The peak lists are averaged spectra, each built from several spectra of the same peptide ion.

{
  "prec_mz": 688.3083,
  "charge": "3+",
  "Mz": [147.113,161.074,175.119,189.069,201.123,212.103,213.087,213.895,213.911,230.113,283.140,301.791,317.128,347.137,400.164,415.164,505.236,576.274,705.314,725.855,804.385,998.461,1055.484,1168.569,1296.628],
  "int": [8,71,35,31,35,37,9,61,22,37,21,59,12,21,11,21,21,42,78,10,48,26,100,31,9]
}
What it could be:
1. GMQTM(ox)AMQLGGHVEASNER | 0.55
2. GMQTMAM(ox)QLGGHVEASNER | 0.40
Protein: GMP synthase [glutamine-hydrolyzing] (guaA, P04079) | Protein positions: 88-106 | Organism: Escherichia coli
Interpreted peaks (first sequence): a2 at 161.074, y1 at 175.119, b2 at 189.069, QT-H2O internal at 212.103, QT internal at 230.113, b3 at 317.128, b4-H2O at 400.164, y4 at 505.236, y5 at 576.274, y6 at 705.314, y7 at 804.385, y9 at 998.461, y10 at 1055.484, y11 at 1168.569, y12 at 1296.628

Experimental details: Species sampled: Escherichia coli. The peptide ions were fragmented by HCD.